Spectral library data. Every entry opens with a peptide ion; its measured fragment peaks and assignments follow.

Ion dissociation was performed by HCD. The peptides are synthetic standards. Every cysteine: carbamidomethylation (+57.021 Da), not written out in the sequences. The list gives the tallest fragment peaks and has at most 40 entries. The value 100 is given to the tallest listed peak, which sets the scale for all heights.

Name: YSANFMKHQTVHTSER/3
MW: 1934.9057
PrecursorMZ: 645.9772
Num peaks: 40
101.071 8 Imm-Q
102.054 14 Imm-E
110.071 42 Imm-H
120.081 20 Imm-F
129.103 89
130.087 21
131.082 8 int SA-CO
133.043 10
136.076 100 Imm-Y
147.113 18
158.093 8 y1-NH3
159.076 10 int SA
175.119 44 y1
178.086 11
185.091 8
186.087 11 int AN
186.123 8
199.108 9
223.108 25 a2
231.126 21
233.092 20 b2-H2O
233.129 10
234.123 11 int NF-CO
240.135 14
241.082 9
251.103 9 b2
262.120 9 int NF
419.164 8
419.661 8
492.241 19 y4
547.773 9 y9^2+
582.290 20
618.314 10
629.308 30
728.366 14 y6
829.416 21 y7
940.454 11 y8-NH3
957.477 31 y8
1094.535 28 y9
1095.522 8
Chance of being right: 99%